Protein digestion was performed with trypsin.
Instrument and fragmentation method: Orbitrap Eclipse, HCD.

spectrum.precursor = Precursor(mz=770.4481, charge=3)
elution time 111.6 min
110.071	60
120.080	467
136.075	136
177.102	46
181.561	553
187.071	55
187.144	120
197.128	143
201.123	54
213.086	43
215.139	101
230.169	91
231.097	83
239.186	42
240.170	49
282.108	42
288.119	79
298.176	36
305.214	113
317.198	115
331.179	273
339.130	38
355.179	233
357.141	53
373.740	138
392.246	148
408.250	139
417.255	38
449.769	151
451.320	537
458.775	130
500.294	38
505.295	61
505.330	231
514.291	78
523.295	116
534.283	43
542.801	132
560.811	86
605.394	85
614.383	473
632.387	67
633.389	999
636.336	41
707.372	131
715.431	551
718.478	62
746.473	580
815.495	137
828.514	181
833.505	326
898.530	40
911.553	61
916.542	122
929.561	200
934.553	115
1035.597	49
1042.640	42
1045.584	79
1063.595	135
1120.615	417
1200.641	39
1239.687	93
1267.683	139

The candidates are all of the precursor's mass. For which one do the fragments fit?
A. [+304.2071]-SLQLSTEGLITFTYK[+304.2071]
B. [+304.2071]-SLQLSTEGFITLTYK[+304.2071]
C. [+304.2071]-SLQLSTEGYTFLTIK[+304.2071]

Chosen: B ([+304.2071]-SLQLSTEGFITLTYK[+304.2071]).

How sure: 99%
Assignments:
immonium F: 120.080
immonium Y: 136.075
internal EG: 187.071
internal IT-CO: 187.144
internal IT-H2O: 197.128
internal LS: 201.123
internal TE-H2O: 213.086
internal IT: 215.139
internal TE: 231.097
internal TEG: 288.119
tag ion: 305.214
b(1)+: 392.246
y(1)+: 451.320
b(2)+: 505.330
a(3)+: 605.394
y(2)+: 614.383
b(3)+: 633.389
y(3)+: 715.431
a(4)+: 718.478
b(4)+: 746.473
b(5)-H2O+: 815.495
y(4)+: 828.514
b(5)+: 833.505
y(5)-H2O+: 911.553
b(6)-H2O+: 916.542
y(5)+: 929.561
b(6)+: 934.553
a(7)+: 1035.597
y(6)+: 1042.640
b(7)-H2O+: 1045.584
b(7)+: 1063.595
b(8)+: 1120.615
a(9)+: 1239.687
b(9)+: 1267.683